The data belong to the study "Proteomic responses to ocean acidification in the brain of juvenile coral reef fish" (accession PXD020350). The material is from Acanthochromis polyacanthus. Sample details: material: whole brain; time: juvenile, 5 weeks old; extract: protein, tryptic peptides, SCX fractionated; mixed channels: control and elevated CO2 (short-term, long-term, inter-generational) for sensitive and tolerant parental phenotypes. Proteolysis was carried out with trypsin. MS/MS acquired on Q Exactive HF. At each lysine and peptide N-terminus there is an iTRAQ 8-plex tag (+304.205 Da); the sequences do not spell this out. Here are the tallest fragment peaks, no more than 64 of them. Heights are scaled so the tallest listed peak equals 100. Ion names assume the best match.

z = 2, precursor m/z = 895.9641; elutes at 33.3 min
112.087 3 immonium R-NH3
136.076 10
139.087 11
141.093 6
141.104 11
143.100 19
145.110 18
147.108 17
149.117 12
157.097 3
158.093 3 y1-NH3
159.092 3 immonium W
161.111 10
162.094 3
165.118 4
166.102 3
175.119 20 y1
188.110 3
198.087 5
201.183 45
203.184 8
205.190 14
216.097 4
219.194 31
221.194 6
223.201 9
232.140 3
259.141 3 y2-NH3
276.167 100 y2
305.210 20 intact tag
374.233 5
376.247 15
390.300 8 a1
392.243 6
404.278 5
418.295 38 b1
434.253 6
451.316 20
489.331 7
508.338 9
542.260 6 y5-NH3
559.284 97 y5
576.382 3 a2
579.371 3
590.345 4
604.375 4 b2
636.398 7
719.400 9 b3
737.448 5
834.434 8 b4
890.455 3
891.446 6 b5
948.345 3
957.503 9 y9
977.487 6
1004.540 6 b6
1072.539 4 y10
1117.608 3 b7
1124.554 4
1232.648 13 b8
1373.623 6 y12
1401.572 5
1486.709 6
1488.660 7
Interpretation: LWDDGIIDPADTR (almost certain, 99%)
Elemental formula: C72[13C]7H123N20[15N]O26
Share of listed intensity explained: 49%
Cleavages seen: 10 of 12
Measured neutral mass: 1789.914 Da